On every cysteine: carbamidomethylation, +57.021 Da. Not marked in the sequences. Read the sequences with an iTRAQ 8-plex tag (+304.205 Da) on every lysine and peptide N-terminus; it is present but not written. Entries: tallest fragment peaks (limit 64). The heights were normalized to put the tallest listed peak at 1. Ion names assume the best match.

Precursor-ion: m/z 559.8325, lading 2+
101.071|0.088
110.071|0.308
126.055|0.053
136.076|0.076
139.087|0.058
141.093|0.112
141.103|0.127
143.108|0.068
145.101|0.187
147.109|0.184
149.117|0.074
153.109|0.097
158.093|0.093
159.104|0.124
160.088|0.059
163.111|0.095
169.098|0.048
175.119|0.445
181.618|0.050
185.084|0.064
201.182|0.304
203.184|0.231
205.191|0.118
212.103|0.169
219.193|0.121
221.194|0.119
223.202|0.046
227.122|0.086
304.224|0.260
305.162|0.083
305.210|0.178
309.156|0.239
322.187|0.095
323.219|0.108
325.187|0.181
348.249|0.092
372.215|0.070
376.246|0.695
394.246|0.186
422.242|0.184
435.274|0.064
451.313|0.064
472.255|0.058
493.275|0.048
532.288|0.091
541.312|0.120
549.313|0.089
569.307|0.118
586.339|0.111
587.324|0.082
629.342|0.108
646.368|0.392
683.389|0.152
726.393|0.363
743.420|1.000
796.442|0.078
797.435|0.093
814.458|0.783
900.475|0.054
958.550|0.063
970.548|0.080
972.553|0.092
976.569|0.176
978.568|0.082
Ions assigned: 158.09 -> y1-NH3 | 175.12 -> y1 | 305.16 -> y2-NH3 | 309.16 -> internal PPN | 322.19 -> y2 | 325.19 -> internal PNL | 372.22 -> y6++ | 376.25 -> b1 | 422.24 -> internal PPNL | 435.27 -> y3 | 472.26 -> internal PNLF | 532.29 -> y4-NH3 | 549.31 -> y4 | 569.31 -> internal PPNLF | 629.34 -> y5-NH3 | 646.37 -> y5 | 726.39 -> y6-NH3 | 743.42 -> y6
Proposed sequence: APPNLFR - high
Modified residues: only the fixed ones
Formula: C45[13C]7H83N14[15N]O12
Monoisotopic mass: 1117.6551 Da
Precursor mass error: -4.1 ppm
Share of listed intensity explained: 42%
Cleavages seen: 6 of 6
Observed mass: 1117.650 Da

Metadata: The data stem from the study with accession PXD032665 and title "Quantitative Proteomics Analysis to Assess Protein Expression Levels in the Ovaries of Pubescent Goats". Species: Capra hircus. The digesting enzyme was trypsin. The instrument used was Q Exactive HF.